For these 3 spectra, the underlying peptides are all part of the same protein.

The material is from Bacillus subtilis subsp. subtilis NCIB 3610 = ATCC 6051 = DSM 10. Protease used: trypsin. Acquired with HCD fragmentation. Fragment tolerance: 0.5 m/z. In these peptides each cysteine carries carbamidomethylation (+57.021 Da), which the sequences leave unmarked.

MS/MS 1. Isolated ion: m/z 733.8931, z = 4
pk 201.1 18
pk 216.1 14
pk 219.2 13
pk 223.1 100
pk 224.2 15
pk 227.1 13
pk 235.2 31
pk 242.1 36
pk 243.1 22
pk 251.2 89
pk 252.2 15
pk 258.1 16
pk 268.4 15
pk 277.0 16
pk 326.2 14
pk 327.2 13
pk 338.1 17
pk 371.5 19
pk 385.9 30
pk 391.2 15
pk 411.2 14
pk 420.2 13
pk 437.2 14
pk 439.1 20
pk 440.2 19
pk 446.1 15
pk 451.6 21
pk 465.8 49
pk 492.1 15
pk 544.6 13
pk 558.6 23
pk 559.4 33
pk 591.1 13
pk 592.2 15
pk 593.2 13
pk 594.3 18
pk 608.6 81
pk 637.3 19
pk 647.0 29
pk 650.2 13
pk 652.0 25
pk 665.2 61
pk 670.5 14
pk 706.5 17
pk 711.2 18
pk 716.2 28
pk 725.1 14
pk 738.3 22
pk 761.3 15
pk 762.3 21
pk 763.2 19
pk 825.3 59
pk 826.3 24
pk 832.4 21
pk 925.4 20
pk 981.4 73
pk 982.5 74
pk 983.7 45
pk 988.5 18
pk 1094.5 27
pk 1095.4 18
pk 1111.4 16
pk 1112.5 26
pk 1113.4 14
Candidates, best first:
1. HISTPPHCWVILAKPTIGVSTAEVYR 0.99
Assignments:
pk 201.1 18 <unassigned>
pk 216.1 14 <unassigned>
pk 219.2 13 <y3(2+)>
pk 223.1 100 <a2>
pk 224.2 15 <unassigned>
pk 227.1 13 <unassigned>
pk 235.2 31 <unassigned>
pk 242.1 36 <unassigned>
pk 243.1 22 <unassigned>
pk 251.2 89 <b2>
pk 252.2 15 <unassigned>
pk 258.1 16 <unassigned>
pk 268.4 15 <unassigned>
pk 277.0 16 <unassigned>
pk 326.2 14 <unassigned>
pk 327.2 13 <unassigned>
pk 338.1 17 <y2 or b3>
pk 371.5 19 <unassigned>
pk 385.9 30 <b7(2+)>
pk 391.2 15 <unassigned>
pk 411.2 14 <a4>
pk 420.2 13 <y3-NH3>
pk 437.2 14 <y3>
pk 439.1 20 <b4>
pk 440.2 19 <unassigned>
pk 446.1 15 <unassigned>
pk 451.6 21 <unassigned>
pk 465.8 49 <b8(2+)>
pk 492.1 15 <unassigned>
pk 544.6 13 <unassigned>
pk 558.6 23 <unassigned>
pk 559.4 33 <unassigned>
pk 591.1 13 <unassigned>
pk 592.2 15 <unassigned>
pk 593.2 13 <unassigned>
pk 594.3 18 <unassigned>
pk 608.6 81 <b10(2+)>
pk 637.3 19 <y5>
pk 647.0 29 <y12(2+)>
pk 650.2 13 <unassigned>
pk 652.0 25 <unassigned>
pk 665.2 61 <b11(2+)>
pk 670.5 14 <unassigned>
pk 706.5 17 <unassigned>
pk 711.2 18 <y13(2+)>
pk 716.2 28 <unassigned>
pk 725.1 14 <unassigned>
pk 738.3 22 <y6>
pk 761.3 15 <unassigned>
pk 762.3 21 <unassigned>
pk 763.2 19 <unassigned>
pk 825.3 59 <y7>
pk 826.3 24 <y7 M+1>
pk 832.4 21 <unassigned>
pk 925.4 20 <unassigned>
pk 981.4 73 <y9>
pk 982.5 74 <unassigned>
pk 983.7 45 <unassigned>
pk 988.5 18 <unassigned>
pk 1094.5 27 <y10>
pk 1095.4 18 <y10 M+1>
pk 1111.4 16 <unassigned>
pk 1112.5 26 <unassigned>
pk 1113.4 14 <unassigned>

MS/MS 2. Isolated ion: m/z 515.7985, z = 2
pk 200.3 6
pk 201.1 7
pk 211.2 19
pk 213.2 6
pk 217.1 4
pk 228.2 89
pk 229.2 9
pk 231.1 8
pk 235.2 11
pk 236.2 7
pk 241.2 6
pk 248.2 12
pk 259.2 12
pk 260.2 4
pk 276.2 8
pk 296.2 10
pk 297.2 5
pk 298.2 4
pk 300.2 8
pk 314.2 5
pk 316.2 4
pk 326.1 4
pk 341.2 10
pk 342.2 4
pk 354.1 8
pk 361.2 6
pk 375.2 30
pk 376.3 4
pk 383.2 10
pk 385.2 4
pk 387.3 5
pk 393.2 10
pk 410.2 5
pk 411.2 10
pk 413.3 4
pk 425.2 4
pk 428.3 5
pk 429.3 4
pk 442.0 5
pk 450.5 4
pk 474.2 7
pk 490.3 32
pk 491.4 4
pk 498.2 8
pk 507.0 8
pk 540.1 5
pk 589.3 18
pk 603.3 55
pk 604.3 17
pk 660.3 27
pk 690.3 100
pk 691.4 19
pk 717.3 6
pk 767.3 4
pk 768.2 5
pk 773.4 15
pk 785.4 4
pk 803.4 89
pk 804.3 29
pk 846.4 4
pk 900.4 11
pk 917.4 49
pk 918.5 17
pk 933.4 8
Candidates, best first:
1. INLSLDVTR 0.99
Assignments:
pk 200.3 6 <unassigned>
pk 201.1 7 <unassigned>
pk 211.2 19 <b2-NH3>
pk 213.2 6 <unassigned>
pk 217.1 4 <unassigned>
pk 228.2 89 <b2>
pk 229.2 9 <unassigned>
pk 231.1 8 <unassigned>
pk 235.2 11 <unassigned>
pk 236.2 7 <unassigned>
pk 241.2 6 <unassigned>
pk 248.2 12 <unassigned>
pk 259.2 12 <y2-NH3>
pk 260.2 4 <unassigned>
pk 276.2 8 <y2>
pk 296.2 10 <unassigned>
pk 297.2 5 <unassigned>
pk 298.2 4 <unassigned>
pk 300.2 8 <unassigned>
pk 314.2 5 <unassigned>
pk 316.2 4 <unassigned>
pk 326.1 4 <unassigned>
pk 341.2 10 <b3>
pk 342.2 4 <unassigned>
pk 354.1 8 <unassigned>
pk 361.2 6 <unassigned>
pk 375.2 30 <y3>
pk 376.3 4 <y3 M+1>
pk 383.2 10 <unassigned>
pk 385.2 4 <unassigned>
pk 387.3 5 <unassigned>
pk 393.2 10 <y7-H2O(2+)>
pk 410.2 5 <b4-H2O>
pk 411.2 10 <b4-NH3>
pk 413.3 4 <unassigned>
pk 425.2 4 <unassigned>
pk 428.3 5 <b4>
pk 429.3 4 <unassigned>
pk 442.0 5 <unassigned>
pk 450.5 4 <unassigned>
pk 474.2 7 <unassigned>
pk 490.3 32 <y4>
pk 491.4 4 <y4 M+1>
pk 498.2 8 <unassigned>
pk 507.0 8 <unassigned>
pk 540.1 5 <unassigned>
pk 589.3 18 <unassigned>
pk 603.3 55 <y5>
pk 604.3 17 <y5 M+1>
pk 660.3 27 <unassigned>
pk 690.3 100 <y6>
pk 691.4 19 <y6 M+1>
pk 717.3 6 <unassigned>
pk 767.3 4 <unassigned>
pk 768.2 5 <unassigned>
pk 773.4 15 <unassigned>
pk 785.4 4 <y7-H2O>
pk 803.4 89 <y7>
pk 804.3 29 <y7 M+1>
pk 846.4 4 <unassigned>
pk 900.4 11 <y8-NH3>
pk 917.4 49 <y8>
pk 918.5 17 <y8 M+1>
pk 933.4 8 <unassigned>

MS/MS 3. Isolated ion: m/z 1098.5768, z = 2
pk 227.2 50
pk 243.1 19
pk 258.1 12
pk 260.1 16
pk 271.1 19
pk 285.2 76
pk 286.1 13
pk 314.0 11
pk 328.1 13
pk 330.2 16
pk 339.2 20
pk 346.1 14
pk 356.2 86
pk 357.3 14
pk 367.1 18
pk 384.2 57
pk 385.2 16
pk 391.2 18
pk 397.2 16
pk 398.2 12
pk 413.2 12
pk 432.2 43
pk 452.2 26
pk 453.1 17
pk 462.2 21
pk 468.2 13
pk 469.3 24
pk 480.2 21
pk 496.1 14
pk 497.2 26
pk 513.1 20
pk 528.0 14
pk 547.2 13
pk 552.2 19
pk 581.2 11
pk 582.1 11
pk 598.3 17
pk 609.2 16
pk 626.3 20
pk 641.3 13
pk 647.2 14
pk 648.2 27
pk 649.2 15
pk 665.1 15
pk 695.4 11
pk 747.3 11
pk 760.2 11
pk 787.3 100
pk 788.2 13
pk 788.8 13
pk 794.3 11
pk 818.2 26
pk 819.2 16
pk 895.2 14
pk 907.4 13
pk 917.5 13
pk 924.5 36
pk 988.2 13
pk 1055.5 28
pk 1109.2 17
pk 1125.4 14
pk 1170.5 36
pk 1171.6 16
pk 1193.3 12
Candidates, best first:
1. LGNVLESVTLDMHPEVAMIK 0.99
Assignments:
pk 227.2 50 <unassigned>
pk 243.1 19 <y2-NH3>
pk 258.1 12 <unassigned>
pk 260.1 16 <y2>
pk 271.1 19 <unassigned>
pk 285.2 76 <b3>
pk 286.1 13 <unassigned>
pk 314.0 11 <unassigned>
pk 328.1 13 <unassigned>
pk 330.2 16 <unassigned>
pk 339.2 20 <unassigned>
pk 346.1 14 <unassigned>
pk 356.2 86 <a4>
pk 357.3 14 <unassigned>
pk 367.1 18 <b4-NH3>
pk 384.2 57 <b4>
pk 385.2 16 <b4 M+1>
pk 391.2 18 <y3>
pk 397.2 16 <unassigned>
pk 398.2 12 <unassigned>
pk 413.2 12 <unassigned>
pk 432.2 43 <unassigned>
pk 452.2 26 <unassigned>
pk 453.1 17 <unassigned>
pk 462.2 21 <y4>
pk 468.2 13 <unassigned>
pk 469.3 24 <a5>
pk 480.2 21 <b5-NH3>
pk 496.1 14 <unassigned>
pk 497.2 26 <b5>
pk 513.1 20 <unassigned>
pk 528.0 14 <unassigned>
pk 547.2 13 <unassigned>
pk 552.2 19 <unassigned>
pk 581.2 11 <unassigned>
pk 582.1 11 <unassigned>
pk 598.3 17 <a6>
pk 609.2 16 <unassigned>
pk 626.3 20 <b6>
pk 641.3 13 <unassigned>
pk 647.2 14 <unassigned>
pk 648.2 27 <unassigned>
pk 649.2 15 <unassigned>
pk 665.1 15 <unassigned>
pk 695.4 11 <b7-H2O>
pk 747.3 11 <unassigned>
pk 760.2 11 <unassigned>
pk 787.3 100 <y7>
pk 788.2 13 <y7 M+1>
pk 788.8 13 <unassigned>
pk 794.3 11 <unassigned>
pk 818.2 26 <unassigned>
pk 819.2 16 <unassigned>
pk 895.2 14 <unassigned>
pk 907.4 13 <y8-NH3 or y16(2+)>
pk 917.5 13 <unassigned>
pk 924.5 36 <y8>
pk 988.2 13 <unassigned>
pk 1055.5 28 <y9>
pk 1109.2 17 <unassigned>
pk 1125.4 14 <unassigned>
pk 1170.5 36 <y10>
pk 1171.6 16 <y10 M+1>
pk 1193.3 12 <unassigned>

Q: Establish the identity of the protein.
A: 4-diphosphocytidyl-2-C-methyl-D-erythritol kinase (ispE, P37550).

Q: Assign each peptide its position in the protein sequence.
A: INLSLDVTR (11-19), HISTPPHCWVILAKPTIGVSTAEVYR (157-182), LGNVLESVTLDMHPEVAMIK (213-232).

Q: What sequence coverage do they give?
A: covered=55; length=289 residues; coverage=19%